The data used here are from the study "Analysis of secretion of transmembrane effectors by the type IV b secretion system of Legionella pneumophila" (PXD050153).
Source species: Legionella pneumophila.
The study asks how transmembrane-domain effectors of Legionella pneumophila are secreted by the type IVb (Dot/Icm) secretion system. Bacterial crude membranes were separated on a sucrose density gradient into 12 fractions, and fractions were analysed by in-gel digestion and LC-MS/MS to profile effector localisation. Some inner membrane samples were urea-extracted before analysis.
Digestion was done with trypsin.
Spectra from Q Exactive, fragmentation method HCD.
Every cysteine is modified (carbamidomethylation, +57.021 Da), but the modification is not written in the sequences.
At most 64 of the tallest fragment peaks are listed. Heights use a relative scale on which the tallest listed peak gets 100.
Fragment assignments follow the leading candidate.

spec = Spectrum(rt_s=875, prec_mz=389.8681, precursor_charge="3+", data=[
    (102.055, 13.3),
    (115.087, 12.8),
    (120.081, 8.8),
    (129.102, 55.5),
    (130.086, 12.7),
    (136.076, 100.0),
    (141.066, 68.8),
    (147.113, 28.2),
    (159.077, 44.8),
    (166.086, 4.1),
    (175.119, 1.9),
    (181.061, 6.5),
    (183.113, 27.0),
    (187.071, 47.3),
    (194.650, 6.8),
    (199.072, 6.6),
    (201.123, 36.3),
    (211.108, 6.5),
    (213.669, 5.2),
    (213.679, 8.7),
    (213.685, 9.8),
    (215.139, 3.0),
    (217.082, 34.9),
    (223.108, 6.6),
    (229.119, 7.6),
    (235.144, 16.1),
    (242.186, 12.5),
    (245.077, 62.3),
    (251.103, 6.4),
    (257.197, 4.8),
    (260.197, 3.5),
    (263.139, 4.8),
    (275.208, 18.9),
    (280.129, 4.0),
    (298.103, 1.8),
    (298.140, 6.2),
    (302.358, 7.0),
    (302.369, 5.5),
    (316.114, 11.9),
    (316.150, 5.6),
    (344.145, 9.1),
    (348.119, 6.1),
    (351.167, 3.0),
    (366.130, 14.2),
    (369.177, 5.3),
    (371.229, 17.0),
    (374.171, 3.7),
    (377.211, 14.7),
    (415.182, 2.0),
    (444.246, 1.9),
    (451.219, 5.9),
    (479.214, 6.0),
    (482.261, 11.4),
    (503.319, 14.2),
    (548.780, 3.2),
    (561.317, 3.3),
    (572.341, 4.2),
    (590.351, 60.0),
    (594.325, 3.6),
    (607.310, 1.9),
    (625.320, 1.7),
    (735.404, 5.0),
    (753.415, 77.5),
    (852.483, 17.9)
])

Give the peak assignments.
immonium E at 102.055 | y1-H2O at 129.102 | y1-NH3 at 130.086 | immonium Y at 136.076 | y1 at 147.113 | a2 at 159.077 | b2 at 187.071 | y3 2+ at 194.650 | internal EV-CO at 201.123 | internal EV-H2O at 211.108 | internal DE-CO at 217.082 | internal YS-CO at 223.108 | internal EV at 229.119 | internal VY-CO at 235.144 | internal LK at 242.186 | internal DE at 245.077 | internal YS at 251.103 | y2-H2O at 257.197 | internal VY at 263.139 | y2 at 275.208 | b3-H2O at 298.103 | internal SDL-H2O at 298.140 | b3 at 316.114 | internal SDL at 316.150 | internal DEV at 344.145 | internal YSD-H2O at 348.119 | internal YSD at 366.130 | y6 2+ at 377.211 | b4 at 415.182 | internal SDLK at 444.246 | internal EVYS at 479.214 | y8-H2O 2+ at 482.261 | y4 at 503.319 | y9 2+ at 548.780 | y5-H2O at 572.341 | y5 at 590.351 | y6-H2O at 735.404 | y6 at 753.415 | y7 at 852.483

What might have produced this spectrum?
ADEVYSDLKK (confidence 0.99)

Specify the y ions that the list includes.
y1, y2, y3, y4, y5, y6, y7 and y9.

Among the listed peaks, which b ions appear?
b2, b3 and b4.